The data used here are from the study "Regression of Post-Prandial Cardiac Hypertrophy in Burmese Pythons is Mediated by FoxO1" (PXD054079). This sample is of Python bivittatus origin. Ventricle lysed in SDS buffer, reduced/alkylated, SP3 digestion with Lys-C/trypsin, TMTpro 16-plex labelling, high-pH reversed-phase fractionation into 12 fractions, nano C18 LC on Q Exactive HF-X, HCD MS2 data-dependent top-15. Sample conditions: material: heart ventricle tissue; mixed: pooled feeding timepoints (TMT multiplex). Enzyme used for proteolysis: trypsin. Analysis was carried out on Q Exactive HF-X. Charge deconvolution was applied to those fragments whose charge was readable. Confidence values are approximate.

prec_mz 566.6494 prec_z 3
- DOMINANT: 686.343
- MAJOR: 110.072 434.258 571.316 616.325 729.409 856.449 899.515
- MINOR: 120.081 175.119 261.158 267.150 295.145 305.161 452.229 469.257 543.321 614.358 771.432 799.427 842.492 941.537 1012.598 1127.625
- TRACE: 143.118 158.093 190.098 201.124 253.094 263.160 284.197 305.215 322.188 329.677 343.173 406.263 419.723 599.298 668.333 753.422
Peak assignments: y1 = 175.119, y2 = 322.188, y3 = 469.257, y4 = 616.325, y5 = 729.409, y6 = 842.492, y7 = 899.515, y8 = 1012.598, y9 = 1127.625, b1 = 434.258, b2 = 571.316, b3 = 686.343, b4 = 799.427, b5 = 856.449, y1-NH3 = 158.093, y2-NH3 = 305.161, y3-NH3 = 452.229, y4-NH3 = 599.298, b3-H2O = 668.333, b5-H2O++ = 419.723, a1 = 406.263, a2 = 543.321, a4 = 771.432, int. HD = 253.094, int. IF = 261.158, int. FF-CO = 267.150, int. LGI = 284.197, int. FF = 295.145, H immonium = 110.072, F immonium = 120.081, cleaved tag = 305.215
Putative peptide: [+304.2071]-EHDLGIIFFFR (confidence 0.99)
Error: +0.1 ppm
Cleavages seen: 10 of 10
Observed mass: 1696.926 Da
Residues whose order the peaks leave open: none